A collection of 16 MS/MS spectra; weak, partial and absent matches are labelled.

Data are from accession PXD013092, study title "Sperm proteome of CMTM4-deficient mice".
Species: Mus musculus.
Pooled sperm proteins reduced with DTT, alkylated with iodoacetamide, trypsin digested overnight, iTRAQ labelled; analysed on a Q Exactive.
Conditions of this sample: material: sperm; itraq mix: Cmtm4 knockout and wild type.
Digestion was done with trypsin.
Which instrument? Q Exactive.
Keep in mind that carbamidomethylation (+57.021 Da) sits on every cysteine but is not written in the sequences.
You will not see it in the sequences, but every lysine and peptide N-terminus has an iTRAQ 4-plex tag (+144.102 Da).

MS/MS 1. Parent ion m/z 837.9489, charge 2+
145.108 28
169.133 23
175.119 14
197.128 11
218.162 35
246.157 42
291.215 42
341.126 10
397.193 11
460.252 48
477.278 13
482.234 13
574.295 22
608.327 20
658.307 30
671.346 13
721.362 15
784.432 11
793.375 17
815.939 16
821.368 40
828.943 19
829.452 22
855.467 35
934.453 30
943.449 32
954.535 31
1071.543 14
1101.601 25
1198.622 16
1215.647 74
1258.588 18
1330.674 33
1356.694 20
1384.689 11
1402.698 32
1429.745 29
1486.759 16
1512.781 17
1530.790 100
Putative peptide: TVDNFVALATGEK + a sodium ion in place of a proton (+21.982 Da) (site open) [0.90]
Protein match: Peptidyl-prolyl cis-trans isomerase B (Ppib, P24369)
Matched peaks:
145.108 28 cleaved tag
169.133 23 unknown
175.119 14 unknown
197.128 11 unknown
218.162 35 a1
246.157 42 b1
291.215 42 y1
341.126 10 unknown
397.193 11 unknown
460.252 48 b3
477.278 13 unknown
482.234 13 y3-NH3
574.295 22 b4
608.327 20 y10 2+
658.307 30 unknown
671.346 13 y5
721.362 15 b5
784.432 11 y6
793.375 17 unknown
815.939 16 unknown
821.368 40 unknown
828.943 19 parent-H2O 2+
829.452 22 parent-H2O 2+ isotope
855.467 35 y7
934.453 30 unknown
943.449 32 unknown
954.535 31 y8
1071.543 14 unknown
1101.601 25 y9
1198.622 16 y10-NH3
1215.647 74 y10
1258.588 18 unknown
1330.674 33 y11
1356.694 20 a12
1384.689 11 b12
1402.698 32 unknown
1429.745 29 y12
1486.759 16 unknown
1512.781 17 unknown
1530.790 100 unknown

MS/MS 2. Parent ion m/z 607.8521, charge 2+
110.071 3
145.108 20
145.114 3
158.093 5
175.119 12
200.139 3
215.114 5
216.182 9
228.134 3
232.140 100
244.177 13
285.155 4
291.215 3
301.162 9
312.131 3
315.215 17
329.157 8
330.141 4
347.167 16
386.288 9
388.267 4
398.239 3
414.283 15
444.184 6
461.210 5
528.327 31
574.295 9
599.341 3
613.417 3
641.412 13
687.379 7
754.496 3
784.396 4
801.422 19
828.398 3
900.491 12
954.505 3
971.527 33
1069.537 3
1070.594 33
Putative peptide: VAVNILNN[+0.9840]GR [0.99]
Backbone bonds with an ion: 9 of 9 | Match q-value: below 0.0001 | Protein match: Very long-chain specific acyl-CoA dehydrogenase, mitochondrial (Acadvl, P50544) | Residues the ladder does not order: none
Matched peaks:
110.071 3 unknown
145.108 20 cleaved tag
145.114 3 unknown
158.093 5 y1-NH3
175.119 12 y1
200.139 3 internal-NI-CO
215.114 5 y2-NH3
216.182 9 a1
228.134 3 internal-NI
232.140 100 y2
244.177 13 b1
285.155 4 internal-AVN
291.215 3 unknown
301.162 9 unknown
312.131 3 unknown
315.215 17 b2
329.157 8 y3-H2O
330.141 4 y3-NH3
347.167 16 y3
386.288 9 a3
388.267 4 unknown
398.239 3 internal-AVNI
414.283 15 b3
444.184 6 y4-NH3
461.210 5 y4
528.327 31 b4
574.295 9 y5
599.341 3 parent-NH3 2+
613.417 3 a5
641.412 13 b5
687.379 7 y6
754.496 3 b6
784.396 4 y7-NH3
801.422 19 y7
828.398 3 unknown
900.491 12 y8
954.505 3 y9-NH3
971.527 33 y9
1069.537 3 unknown
1070.594 33 unknown

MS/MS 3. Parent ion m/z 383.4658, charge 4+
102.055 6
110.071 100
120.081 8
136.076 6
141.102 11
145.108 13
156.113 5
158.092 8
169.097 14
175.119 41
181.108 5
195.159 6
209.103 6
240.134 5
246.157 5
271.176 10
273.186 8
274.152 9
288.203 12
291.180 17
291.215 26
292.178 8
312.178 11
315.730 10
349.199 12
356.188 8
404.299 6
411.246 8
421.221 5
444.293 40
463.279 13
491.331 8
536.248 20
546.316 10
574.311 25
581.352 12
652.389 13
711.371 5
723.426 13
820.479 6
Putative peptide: FGPQHPAAHGVLR [0.99]
Backbone bonds with an ion: 10 of 12 | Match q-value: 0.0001 | Protein match: NADH dehydrogenase [ubiquinone] iron-sulfur protein 2, mitochondrial (Ndufs2, Q91WD5) | Residues the ladder does not order: P3-Q4, G10-V11
Matched peaks:
102.055 6 unknown
110.071 100 Imm-H
120.081 8 Imm-F
136.076 6 unknown
141.102 11 internal-PA-CO
145.108 13 cleaved tag
156.113 5 unknown
158.092 8 y1-NH3
169.097 14 internal-PA
175.119 41 y1
181.108 5 internal-AH-CO
195.159 6 unknown
209.103 6 internal-AH
240.134 5 internal-PAA
246.157 5 unknown
271.176 10 y2-NH3
273.186 8 unknown
274.152 9 unknown
288.203 12 y2
291.180 17 y5 2+
291.215 26 unknown
292.178 8 b1
312.178 11 unknown
315.730 10 unknown
349.199 12 b2
356.188 8 b5 2+
404.299 6 unknown
411.246 8 unknown
421.221 5 unknown
444.293 40 y4
463.279 13 unknown
491.331 8 unknown
536.248 20 unknown
546.316 10 a4
574.311 25 b4
581.352 12 y5
652.389 13 y6
711.371 5 b5
723.426 13 y7
820.479 6 y8

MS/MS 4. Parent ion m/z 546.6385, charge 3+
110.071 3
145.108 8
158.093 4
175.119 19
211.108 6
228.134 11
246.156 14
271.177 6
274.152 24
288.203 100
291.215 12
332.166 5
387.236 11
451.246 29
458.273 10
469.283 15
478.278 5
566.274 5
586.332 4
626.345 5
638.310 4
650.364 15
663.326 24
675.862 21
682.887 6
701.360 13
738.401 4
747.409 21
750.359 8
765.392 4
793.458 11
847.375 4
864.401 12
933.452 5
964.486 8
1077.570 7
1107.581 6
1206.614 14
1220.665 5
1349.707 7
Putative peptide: no confident match

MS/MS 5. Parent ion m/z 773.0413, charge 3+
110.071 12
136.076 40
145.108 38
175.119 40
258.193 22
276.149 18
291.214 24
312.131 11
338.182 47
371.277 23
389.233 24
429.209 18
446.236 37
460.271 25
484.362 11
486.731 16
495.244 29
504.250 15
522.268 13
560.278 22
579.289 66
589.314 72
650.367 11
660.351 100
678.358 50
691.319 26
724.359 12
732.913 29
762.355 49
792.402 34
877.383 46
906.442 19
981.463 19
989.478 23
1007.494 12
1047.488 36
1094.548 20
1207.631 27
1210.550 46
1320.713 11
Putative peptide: ETFGVNNTVYGIDAMNPSSR as its M+1 isotope [0.99]
Backbone bonds with an ion: 14 of 19 | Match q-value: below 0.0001 | Residues the ladder does not order: E1-F3, G11-I12, P17-S19
Matched peaks:
110.071 12 unknown
136.076 40 Imm-Y
145.108 38 cleaved tag
175.119 40 y1
258.193 22 unknown
276.149 18 unknown
291.214 24 unknown
312.131 11 unknown
338.182 47 unknown
371.277 23 unknown
389.233 24 unknown
429.209 18 y4-NH3
446.236 37 y4
460.271 25 unknown
484.362 11 unknown
486.731 16 y9-H2O 2+
495.244 29 unknown
504.250 15 unknown
522.268 13 b3
560.278 22 y5
579.289 66 b4
589.314 72 unknown
650.367 11 a5
660.351 100 b5-H2O
678.358 50 b5
691.319 26 y6
724.359 12 unknown
732.913 29 unknown
762.355 49 y7
792.402 34 b6
877.383 46 y8
906.442 19 b7
981.463 19 unknown
989.478 23 b8-H2O
1007.494 12 b8
1047.488 36 y10
1094.548 20 unknown
1207.631 27 unknown
1210.550 46 y11
1320.713 11 unknown

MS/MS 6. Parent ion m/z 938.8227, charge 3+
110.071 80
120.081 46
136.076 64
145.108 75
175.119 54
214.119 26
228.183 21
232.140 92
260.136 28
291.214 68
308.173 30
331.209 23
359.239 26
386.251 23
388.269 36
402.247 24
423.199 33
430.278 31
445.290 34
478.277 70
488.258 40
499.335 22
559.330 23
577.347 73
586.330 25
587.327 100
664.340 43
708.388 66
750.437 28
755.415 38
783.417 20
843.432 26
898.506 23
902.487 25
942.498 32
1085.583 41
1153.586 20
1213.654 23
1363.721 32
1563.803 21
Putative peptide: QLLHNFPPDQ[+0.9840]LTSSGAPFWSGPK as its M+1 isotope [0.40]; alternatively QLLHNFPPDQLTSSGAPFWSGPK as its M+2 isotope [0.25]; alternatively none of these [0.35]
Matched peaks (top candidate):
110.071 80 Imm-H
120.081 46 Imm-F
136.076 64 unknown
145.108 75 cleaved tag
175.119 54 unknown
214.119 26 unknown
228.183 21 unknown
232.140 92 unknown
260.136 28 unknown
291.214 68 y1
308.173 30 unknown
331.209 23 unknown
359.239 26 unknown
386.251 23 b2
388.269 36 y2
402.247 24 unknown
423.199 33 unknown
430.278 31 unknown
445.290 34 y3
478.277 70 internal-LLHN
488.258 40 unknown
499.335 22 b3
559.330 23 unknown
577.347 73 unknown
586.330 25 unknown
587.327 100 unknown
664.340 43 unknown
708.388 66 unknown
750.437 28 b5
755.415 38 unknown
783.417 20 unknown
843.432 26 unknown
898.506 23 unknown
902.487 25 unknown
942.498 32 unknown
1085.583 41 unknown
1153.586 20 unknown
1213.654 23 unknown
1363.721 32 unknown
1563.803 21 unknown

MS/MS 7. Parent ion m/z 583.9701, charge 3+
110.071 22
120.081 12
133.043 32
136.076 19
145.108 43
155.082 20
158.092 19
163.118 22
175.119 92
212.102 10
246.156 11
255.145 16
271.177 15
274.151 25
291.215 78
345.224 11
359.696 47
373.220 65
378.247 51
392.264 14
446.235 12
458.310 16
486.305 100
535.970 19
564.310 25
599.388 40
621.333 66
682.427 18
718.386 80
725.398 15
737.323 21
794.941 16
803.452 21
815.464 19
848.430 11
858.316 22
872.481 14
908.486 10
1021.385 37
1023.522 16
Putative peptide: EVILTN[+0.9840]GCPGGESK [0.90]
Backbone bonds with an ion: 11 of 13 | Protein match: Sperm acrosome membrane-associated protein 1 (Spaca1, Q9DA48) | Residues the ladder does not order: T5-N6, G11-E12
Matched peaks:
110.071 22 unknown
120.081 12 unknown
133.043 32 Imm-C(cam)
136.076 19 unknown
145.108 43 cleaved tag
155.082 20 internal-PG
158.092 19 unknown
163.118 22 unknown
175.119 92 unknown
212.102 10 internal-PGG
246.156 11 a1
255.145 16 unknown
271.177 15 unknown
274.151 25 b1
291.215 78 y1
345.224 11 a2
359.696 47 y6 2+
373.220 65 b2
378.247 51 y2
392.264 14 unknown
446.235 12 unknown
458.310 16 a3
486.305 100 b3
535.970 19 unknown
564.310 25 y4
599.388 40 b4
621.333 66 y5
682.427 18 b5-H2O
718.386 80 y6
725.398 15 unknown
737.323 21 unknown
794.941 16 unknown
803.452 21 unknown
815.464 19 b6
848.430 11 unknown
858.316 22 unknown
872.481 14 b7
908.486 10 unknown
1021.385 37 unknown
1023.522 16 unknown

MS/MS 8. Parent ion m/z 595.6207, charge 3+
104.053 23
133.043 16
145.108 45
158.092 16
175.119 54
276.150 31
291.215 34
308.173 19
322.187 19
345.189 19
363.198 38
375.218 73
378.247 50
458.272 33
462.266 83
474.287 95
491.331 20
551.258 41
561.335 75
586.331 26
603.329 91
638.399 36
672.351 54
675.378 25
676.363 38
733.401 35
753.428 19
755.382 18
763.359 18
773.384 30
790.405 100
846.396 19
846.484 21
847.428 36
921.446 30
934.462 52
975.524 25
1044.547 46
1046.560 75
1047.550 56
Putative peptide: MVVECTMNN[+0.9840]VVSTR [0.75]; alternatively MVVECTMN[+0.9840]NVVSTR [0.20]
Protein match: Fatty acid-binding protein 9 (Fabp9, O08716)
Matched peaks (top candidate):
104.053 23 Imm-M
133.043 16 Imm-C(cam)
145.108 45 cleaved tag
158.092 16 y1-NH3
175.119 54 y1
276.150 31 b1
291.215 34 unknown
308.173 19 unknown
322.187 19 unknown
345.189 19 y3-H2O
363.198 38 y3
375.218 73 b2
378.247 50 unknown
458.272 33 unknown
462.266 83 y4
474.287 95 b3
491.331 20 unknown
551.258 41 unknown
561.335 75 y5
586.331 26 unknown
603.329 91 b4
638.399 36 unknown
672.351 54 unknown
675.378 25 unknown
676.363 38 y6
733.401 35 unknown
753.428 19 unknown
755.382 18 unknown
763.359 18 b5
773.384 30 y7-NH3
790.405 100 y7
846.396 19 b6-H2O
846.484 21 unknown
847.428 36 unknown
921.446 30 y8
934.462 52 unknown
975.524 25 unknown
1044.547 46 unknown
1046.560 75 unknown
1047.550 56 unknown

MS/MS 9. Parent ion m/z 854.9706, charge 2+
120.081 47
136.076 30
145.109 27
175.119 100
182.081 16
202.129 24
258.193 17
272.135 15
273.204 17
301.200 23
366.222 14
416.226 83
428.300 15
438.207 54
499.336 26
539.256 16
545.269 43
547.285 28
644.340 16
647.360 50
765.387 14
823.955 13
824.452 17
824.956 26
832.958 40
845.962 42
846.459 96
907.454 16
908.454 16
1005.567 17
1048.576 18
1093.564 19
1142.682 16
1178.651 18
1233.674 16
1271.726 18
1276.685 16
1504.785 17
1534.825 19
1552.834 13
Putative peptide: GVDEVTIVNILTNR and a sodium ion in place of a proton (+21.982 Da), position not fixed by the fragments [0.40]; alternatively none of these [0.60]
Matched peaks:
120.081 47 unknown
136.076 30 unknown
145.109 27 cleaved tag
175.119 100 y1
182.081 16 unknown
202.129 24 b1
258.193 17 unknown
272.135 15 y2-NH3
273.204 17 a2
301.200 23 b2
366.222 14 unknown
416.226 83 unknown
428.300 15 unknown
438.207 54 b3
499.336 26 unknown
539.256 16 unknown
545.269 43 unknown
547.285 28 unknown
644.340 16 unknown
647.360 50 unknown
765.387 14 unknown
823.955 13 unknown
824.452 17 unknown
824.956 26 unknown
832.958 40 unknown
845.962 42 parent-H2O 2+
846.459 96 parent-NH3 2+
907.454 16 unknown
908.454 16 unknown
1005.567 17 unknown
1048.576 18 unknown
1093.564 19 b9
1142.682 16 y10
1178.651 18 unknown
1233.674 16 unknown
1271.726 18 y11
1276.685 16 unknown
1504.785 17 unknown
1534.825 19 b13
1552.834 13 unknown

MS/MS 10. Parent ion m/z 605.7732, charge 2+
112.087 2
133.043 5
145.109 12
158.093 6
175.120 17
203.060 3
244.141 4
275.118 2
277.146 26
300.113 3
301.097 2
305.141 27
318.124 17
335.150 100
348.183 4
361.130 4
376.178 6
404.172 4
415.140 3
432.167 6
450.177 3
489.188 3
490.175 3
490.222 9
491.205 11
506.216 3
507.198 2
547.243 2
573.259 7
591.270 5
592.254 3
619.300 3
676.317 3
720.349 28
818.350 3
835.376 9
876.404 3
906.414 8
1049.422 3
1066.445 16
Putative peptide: CANTLGN[+0.9840]CR [0.95]; alternatively CAN[+0.9840]TLGNCR [0.05]
Backbone bonds with an ion: 8 of 8 | Protein match: Beta-defensin 22 (Defb22, Q8BVC1) | Residues the ladder does not order: none
Matched peaks (top candidate):
112.087 2 Imm-R-NH3
133.043 5 Imm-C(cam)
145.109 12 cleaved tag
158.093 6 y1-NH3
175.120 17 y1
203.060 3 unknown
244.141 4 unknown
275.118 2 unknown
277.146 26 a1
300.113 3 unknown
301.097 2 unknown
305.141 27 b1
318.124 17 y2-NH3
335.150 100 y2
348.183 4 a2
361.130 4 unknown
376.178 6 b2
404.172 4 unknown
415.140 3 unknown
432.167 6 y3-H2O
450.177 3 y3
489.188 3 y4-H2O
490.175 3 y4-NH3
490.222 9 b3
491.205 11 unknown
506.216 3 unknown
507.198 2 y4
547.243 2 unknown
573.259 7 b4-H2O
591.270 5 b4
592.254 3 unknown
619.300 3 unknown
676.317 3 unknown
720.349 28 unknown
818.350 3 y7-NH3
835.376 9 y7
876.404 3 b7
906.414 8 y8
1049.422 3 unknown
1066.445 16 unknown

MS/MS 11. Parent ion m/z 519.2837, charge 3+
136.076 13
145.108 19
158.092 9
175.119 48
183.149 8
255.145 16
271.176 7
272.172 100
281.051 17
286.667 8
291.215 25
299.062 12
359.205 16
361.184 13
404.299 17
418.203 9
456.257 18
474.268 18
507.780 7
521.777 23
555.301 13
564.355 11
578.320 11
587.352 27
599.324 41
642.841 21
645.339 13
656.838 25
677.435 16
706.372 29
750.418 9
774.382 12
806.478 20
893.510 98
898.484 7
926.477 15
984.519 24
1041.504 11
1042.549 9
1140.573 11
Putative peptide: VN[+0.9840]GRPLEMIEPR [0.99]
Backbone bonds with an ion: 9 of 11 | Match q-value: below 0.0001 | Protein match: Small ribosomal subunit protein uS9 (Rps16, P14131) | Residues the ladder does not order: G3-R4, P5-L6
Matched peaks:
136.076 13 unknown
145.108 19 cleaved tag
158.092 9 y1-NH3
175.119 48 y1
183.149 8 unknown
255.145 16 y2-NH3
271.176 7 unknown
272.172 100 y2
281.051 17 unknown
286.667 8 b4 2+
291.215 25 unknown
299.062 12 unknown
359.205 16 b2
361.184 13 unknown
404.299 17 unknown
418.203 9 unknown
456.257 18 b7 2+
474.268 18 unknown
507.780 7 unknown
521.777 23 b8 2+
555.301 13 b4-NH3
564.355 11 unknown
578.320 11 b9 2+
587.352 27 unknown
599.324 41 y10 2+
642.841 21 b10 2+
645.339 13 y5
656.838 25 y11 2+
677.435 16 unknown
706.372 29 unknown
750.418 9 unknown
774.382 12 y6
806.478 20 unknown
893.510 98 unknown
898.484 7 unknown
926.477 15 unknown
984.519 24 y8
1041.504 11 unknown
1042.549 9 b8
1140.573 11 unknown

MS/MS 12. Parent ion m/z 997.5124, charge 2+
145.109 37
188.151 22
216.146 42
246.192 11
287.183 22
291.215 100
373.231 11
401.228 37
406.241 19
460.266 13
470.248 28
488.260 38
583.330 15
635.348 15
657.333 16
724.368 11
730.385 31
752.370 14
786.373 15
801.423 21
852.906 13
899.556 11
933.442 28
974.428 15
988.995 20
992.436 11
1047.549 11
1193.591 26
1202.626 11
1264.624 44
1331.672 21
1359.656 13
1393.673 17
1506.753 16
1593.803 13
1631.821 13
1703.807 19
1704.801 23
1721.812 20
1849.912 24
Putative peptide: AANSLEAFIFETQDK with a sodium ion in place of a proton (+21.982 Da) (unlocalised) [0.90]
Protein match: Hypoxia up-regulated protein 1 (Hyou1, Q9JKR6)
Matched peaks:
145.109 37 cleaved tag
188.151 22 a1
216.146 42 b1
246.192 11 unknown
287.183 22 b2
291.215 100 y1
373.231 11 a3
401.228 37 b3
406.241 19 y2
460.266 13 a4
470.248 28 b4-H2O
488.260 38 b4
583.330 15 b5-H2O
635.348 15 y4
657.333 16 unknown
724.368 11 unknown
730.385 31 b6
752.370 14 unknown
786.373 15 y5
801.423 21 b7
852.906 13 unknown
899.556 11 unknown
933.442 28 y6
974.428 15 unknown
988.995 20 parent-NH3 2+
992.436 11 unknown
1047.549 11 unknown
1193.591 26 y8
1202.626 11 unknown
1264.624 44 y9
1331.672 21 a11
1359.656 13 b11
1393.673 17 y10
1506.753 16 y11
1593.803 13 y12
1631.821 13 unknown
1703.807 19 b14
1704.801 23 b14 isotope
1721.812 20 unknown
1849.912 24 unknown

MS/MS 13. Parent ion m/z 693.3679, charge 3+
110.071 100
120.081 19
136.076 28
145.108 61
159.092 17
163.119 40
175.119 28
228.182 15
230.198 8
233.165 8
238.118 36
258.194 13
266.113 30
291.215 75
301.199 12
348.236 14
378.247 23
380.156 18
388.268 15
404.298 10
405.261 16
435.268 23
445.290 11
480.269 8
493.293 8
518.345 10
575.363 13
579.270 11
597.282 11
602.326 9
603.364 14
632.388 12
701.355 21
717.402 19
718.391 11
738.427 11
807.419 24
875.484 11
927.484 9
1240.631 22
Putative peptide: MGYTPLHVASHYGNIK as its M+2 isotope [0.99]
Backbone bonds with an ion: 8 of 15 | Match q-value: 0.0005 | Protein match: Ankyrin-1 (Ank1, Q02357) | Residues the ladder does not order: M1-T4, P5-L6, H7-S10
Matched peaks:
110.071 100 Imm-H
120.081 19 unknown
136.076 28 Imm-Y
145.108 61 cleaved tag
159.092 17 unknown
163.119 40 unknown
175.119 28 unknown
228.182 15 unknown
230.198 8 unknown
233.165 8 unknown
238.118 36 unknown
258.194 13 unknown
266.113 30 unknown
291.215 75 y1
301.199 12 unknown
348.236 14 unknown
378.247 23 unknown
380.156 18 unknown
388.268 15 unknown
404.298 10 y2
405.261 16 unknown
435.268 23 unknown
445.290 11 unknown
480.269 8 unknown
493.293 8 unknown
518.345 10 y3
575.363 13 y4
579.270 11 b4-H2O
597.282 11 b4
602.326 9 unknown
603.364 14 unknown
632.388 12 unknown
701.355 21 unknown
717.402 19 unknown
718.391 11 unknown
738.427 11 y5
807.419 24 b6
875.484 11 y6
927.484 9 unknown
1240.631 22 unknown

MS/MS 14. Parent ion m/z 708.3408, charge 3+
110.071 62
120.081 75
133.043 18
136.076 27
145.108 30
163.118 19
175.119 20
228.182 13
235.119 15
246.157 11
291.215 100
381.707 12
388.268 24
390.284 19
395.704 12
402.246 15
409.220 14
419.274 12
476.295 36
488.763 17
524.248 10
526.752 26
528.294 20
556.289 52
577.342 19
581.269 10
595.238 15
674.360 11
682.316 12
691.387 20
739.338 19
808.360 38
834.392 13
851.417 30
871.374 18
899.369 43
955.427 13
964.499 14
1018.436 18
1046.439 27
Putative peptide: S[+27.9949]TYGTGCFLLCNTGQK [0.60]; alternatively ST[+27.9949]YGTGCFLLCNTGQK [0.25]
Protein match: glycerol kinase (Gykl1, Q8C635)
Matched peaks (top candidate):
110.071 62 unknown
120.081 75 Imm-F
133.043 18 Imm-C(cam)
136.076 27 Imm-Y
145.108 30 cleaved tag
163.118 19 unknown
175.119 20 unknown
228.182 13 unknown
235.119 15 unknown
246.157 11 unknown
291.215 100 y1
381.707 12 unknown
388.268 24 unknown
390.284 19 unknown
395.704 12 unknown
402.246 15 y2-NH3
409.220 14 unknown
419.274 12 y2
476.295 36 y3
488.763 17 unknown
524.248 10 b3
526.752 26 unknown
528.294 20 unknown
556.289 52 unknown
577.342 19 y4
581.269 10 b4
595.238 15 unknown
674.360 11 y5-NH3
682.316 12 b5
691.387 20 y5
739.338 19 b6
808.360 38 unknown
834.392 13 y6-NH3
851.417 30 y6
871.374 18 a7
899.369 43 b7
955.427 13 unknown
964.499 14 y7
1018.436 18 a8
1046.439 27 b8

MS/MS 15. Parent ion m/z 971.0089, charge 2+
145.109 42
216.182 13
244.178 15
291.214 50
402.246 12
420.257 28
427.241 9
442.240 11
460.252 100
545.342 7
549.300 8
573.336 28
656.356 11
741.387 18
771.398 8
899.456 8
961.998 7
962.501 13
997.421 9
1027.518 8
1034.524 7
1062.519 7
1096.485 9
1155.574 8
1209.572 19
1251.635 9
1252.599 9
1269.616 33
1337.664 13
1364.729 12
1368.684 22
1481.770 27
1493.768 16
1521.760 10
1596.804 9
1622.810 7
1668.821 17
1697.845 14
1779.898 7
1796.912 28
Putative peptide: VTDLVNQQQSLEEK with a sodium ion in place of a proton (+21.982 Da) (unlocalised) [0.90]
Protein match: Outer dense fiber protein 2 (Odf2, A3KGV1)
Matched peaks:
145.109 42 cleaved tag
216.182 13 a1
244.178 15 b1
291.214 50 y1
402.246 12 y2-H2O
420.257 28 y2
427.241 9 unknown
442.240 11 b3-H2O
460.252 100 b3
545.342 7 a4
549.300 8 unknown
573.336 28 b4
656.356 11 unknown
741.387 18 y11 2+
771.398 8 y5
899.456 8 y6
961.998 7 parent-H2O 2+
962.501 13 parent-NH3 2+
997.421 9 unknown
1027.518 8 y7
1034.524 7 unknown
1062.519 7 unknown
1096.485 9 unknown
1155.574 8 y8
1209.572 19 unknown
1251.635 9 unknown
1252.599 9 y9-NH3
1269.616 33 y9
1337.664 13 unknown
1364.729 12 unknown
1368.684 22 y10
1481.770 27 y11
1493.768 16 a12
1521.760 10 b12
1596.804 9 y12
1622.810 7 unknown
1668.821 17 unknown
1697.845 14 y13
1779.898 7 unknown
1796.912 28 unknown

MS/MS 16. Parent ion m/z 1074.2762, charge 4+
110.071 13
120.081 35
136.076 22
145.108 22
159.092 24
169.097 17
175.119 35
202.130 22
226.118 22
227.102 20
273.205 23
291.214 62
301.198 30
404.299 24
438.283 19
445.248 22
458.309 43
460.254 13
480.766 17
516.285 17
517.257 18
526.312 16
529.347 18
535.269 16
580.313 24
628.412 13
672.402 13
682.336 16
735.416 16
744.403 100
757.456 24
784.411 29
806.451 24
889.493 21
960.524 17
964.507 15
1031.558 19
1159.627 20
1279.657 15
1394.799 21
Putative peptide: KEVEDAAQFATTDPEPAVEDIANYLYHQDPPFEVR as its M+1 isotope [0.55]; alternatively none of these [0.45]
Matched peaks:
110.071 13 Imm-H
120.081 35 Imm-F
136.076 22 Imm-Y
145.108 22 cleaved tag
159.092 24 unknown
169.097 17 unknown
175.119 35 y1
202.130 22 unknown
226.118 22 unknown
227.102 20 unknown
273.205 23 unknown
291.214 62 unknown
301.198 30 unknown
404.299 24 unknown
438.283 19 unknown
445.248 22 b5 2+
458.309 43 unknown
460.254 13 unknown
480.766 17 b6 2+
516.285 17 b7 2+
517.257 18 unknown
526.312 16 unknown
529.347 18 unknown
535.269 16 unknown
580.313 24 b8 2+
628.412 13 unknown
672.402 13 unknown
682.336 16 unknown
735.416 16 unknown
744.403 100 y6
757.456 24 unknown
784.411 29 unknown
806.451 24 unknown
889.493 21 b5
960.524 17 b6
964.507 15 unknown
1031.558 19 b7
1159.627 20 b8
1279.657 15 unknown
1394.799 21 unknown